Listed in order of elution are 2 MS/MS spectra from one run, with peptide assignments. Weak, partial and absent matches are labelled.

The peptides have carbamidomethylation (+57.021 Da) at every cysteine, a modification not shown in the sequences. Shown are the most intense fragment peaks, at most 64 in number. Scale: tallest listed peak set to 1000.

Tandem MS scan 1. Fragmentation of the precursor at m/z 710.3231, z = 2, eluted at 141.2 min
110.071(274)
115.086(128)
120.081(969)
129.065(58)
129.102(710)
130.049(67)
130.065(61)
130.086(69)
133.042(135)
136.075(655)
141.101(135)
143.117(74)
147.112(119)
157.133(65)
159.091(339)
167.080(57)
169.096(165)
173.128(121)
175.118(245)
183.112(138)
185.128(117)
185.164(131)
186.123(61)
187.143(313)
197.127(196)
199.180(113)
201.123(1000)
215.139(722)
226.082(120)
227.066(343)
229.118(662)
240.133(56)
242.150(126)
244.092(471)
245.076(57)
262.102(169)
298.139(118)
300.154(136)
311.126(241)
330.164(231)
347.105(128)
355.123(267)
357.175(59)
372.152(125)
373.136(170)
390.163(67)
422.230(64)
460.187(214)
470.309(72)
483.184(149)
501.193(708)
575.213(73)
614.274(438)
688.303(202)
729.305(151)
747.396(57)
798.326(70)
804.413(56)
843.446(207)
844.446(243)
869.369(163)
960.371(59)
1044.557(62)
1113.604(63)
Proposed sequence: none found

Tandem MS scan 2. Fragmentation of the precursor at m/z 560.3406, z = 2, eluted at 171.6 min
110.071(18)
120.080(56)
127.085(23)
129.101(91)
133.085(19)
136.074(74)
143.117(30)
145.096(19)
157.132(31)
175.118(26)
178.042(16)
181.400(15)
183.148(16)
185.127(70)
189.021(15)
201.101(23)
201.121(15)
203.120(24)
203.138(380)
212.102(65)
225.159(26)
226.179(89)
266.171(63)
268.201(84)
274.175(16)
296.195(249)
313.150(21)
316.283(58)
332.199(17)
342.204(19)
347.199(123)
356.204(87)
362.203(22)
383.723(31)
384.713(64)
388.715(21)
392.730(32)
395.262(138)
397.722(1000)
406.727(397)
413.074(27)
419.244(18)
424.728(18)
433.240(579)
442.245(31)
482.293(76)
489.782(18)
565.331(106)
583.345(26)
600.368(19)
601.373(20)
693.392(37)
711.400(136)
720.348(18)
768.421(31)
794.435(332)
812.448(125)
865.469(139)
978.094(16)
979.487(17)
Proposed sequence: none found

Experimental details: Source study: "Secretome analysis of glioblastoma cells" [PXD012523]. Sample origin: Homo sapiens. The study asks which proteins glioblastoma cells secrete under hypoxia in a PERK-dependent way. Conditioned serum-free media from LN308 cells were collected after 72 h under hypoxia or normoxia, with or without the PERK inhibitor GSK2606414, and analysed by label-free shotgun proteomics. Experimental condition: strain: LN308 glioblastoma cell line; material: conditioned medium (secretome); medium: serum-free DMEM; extract: ethanol-precipitated proteins, tryptic digest. The enzyme used for digestion was trypsin. Fragmentation by HCD; spectra measured on Q Exactive.